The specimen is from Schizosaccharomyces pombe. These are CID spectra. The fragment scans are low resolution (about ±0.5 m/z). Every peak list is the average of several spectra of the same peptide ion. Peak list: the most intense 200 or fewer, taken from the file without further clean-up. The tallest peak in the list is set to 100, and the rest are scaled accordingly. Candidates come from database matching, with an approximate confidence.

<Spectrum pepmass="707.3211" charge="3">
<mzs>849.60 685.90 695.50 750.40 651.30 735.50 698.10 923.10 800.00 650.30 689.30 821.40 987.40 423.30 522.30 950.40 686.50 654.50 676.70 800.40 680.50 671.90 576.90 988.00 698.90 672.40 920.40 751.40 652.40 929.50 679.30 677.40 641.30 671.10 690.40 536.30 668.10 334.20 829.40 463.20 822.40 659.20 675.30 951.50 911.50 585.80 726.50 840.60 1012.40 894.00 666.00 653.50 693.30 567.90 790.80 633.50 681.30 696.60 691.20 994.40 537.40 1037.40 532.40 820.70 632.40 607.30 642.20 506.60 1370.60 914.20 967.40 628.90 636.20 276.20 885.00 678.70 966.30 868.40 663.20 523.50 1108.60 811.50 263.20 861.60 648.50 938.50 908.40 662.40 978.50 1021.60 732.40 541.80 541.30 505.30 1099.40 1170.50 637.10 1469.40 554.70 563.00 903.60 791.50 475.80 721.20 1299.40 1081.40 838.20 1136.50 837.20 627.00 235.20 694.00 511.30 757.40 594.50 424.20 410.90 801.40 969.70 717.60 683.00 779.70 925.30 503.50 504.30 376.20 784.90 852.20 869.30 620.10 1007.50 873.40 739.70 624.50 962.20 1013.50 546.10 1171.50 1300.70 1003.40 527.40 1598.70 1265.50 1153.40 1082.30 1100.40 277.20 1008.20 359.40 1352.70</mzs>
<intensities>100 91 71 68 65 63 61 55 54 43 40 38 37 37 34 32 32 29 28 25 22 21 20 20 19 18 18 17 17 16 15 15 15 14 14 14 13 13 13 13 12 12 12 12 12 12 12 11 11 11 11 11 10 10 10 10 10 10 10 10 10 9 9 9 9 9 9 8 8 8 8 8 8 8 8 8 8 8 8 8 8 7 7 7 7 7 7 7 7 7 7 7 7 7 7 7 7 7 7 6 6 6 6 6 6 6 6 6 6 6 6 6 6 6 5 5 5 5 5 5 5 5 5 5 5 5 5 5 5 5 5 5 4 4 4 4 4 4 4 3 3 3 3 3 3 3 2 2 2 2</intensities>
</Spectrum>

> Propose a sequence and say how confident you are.
1) YVAEGSNM(ox)GSSAEAVEVFEK: 99%

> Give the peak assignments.
b17++ = 849.60, b14++ = 685.90, y6 = 750.40, y5 = 651.30, b15++ = 735.50, b18++ = 923.10, b16++ = 800.00, b13++ = 650.30, y7 = 821.40, b19++ = 987.40, y3 = 423.30, y4 = 522.30, y8 = 950.40, b12-H2O++ = 576.90, y18-H2O++ = 920.40, y6 iso1 = 751.40, y5 iso1 = 652.40, y18++ = 929.50, b13-H2O++ = 641.30, b3 = 334.20, y16++ = 829.40, b4 = 463.20, y7 iso1 = 822.40, y8 iso1 = 951.50, b12++ = 585.80, b15-H2O++ = 726.50, b10 = 1012.40, y17++ = 894.00, a7 = 693.30, b16-H2O++ = 790.80, b10-H2O = 994.40, b6 = 607.30, b10++ = 506.60, b14 = 1370.60, y2 = 276.20, b8 = 868.40, y10 = 1108.60, b2 = 263.20, y9 = 1021.60, y6-H2O = 732.40, b11 = 1099.40, b12 = 1170.50, b7 = 721.20, b13 = 1299.40, b11-H2O = 1081.40, a2 = 235.20, y14++ = 757.40, y3 iso1 = 424.20, b9 = 925.30, b8 iso1 = 869.30, b10 iso1 = 1013.50, b12 iso1 = 1171.50, b16 = 1598.70, b11-H2O iso1 = 1082.30, b11 iso1 = 1100.40

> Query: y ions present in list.
y2, y3, y4, y5, y6, y7, y8, y9, y10, y14, y16, y17 and y18.

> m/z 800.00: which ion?
Identity of m/z 800.00: b16++ - the first 16 residues (YVAEGSNMGSSAEAVE), charge 2+.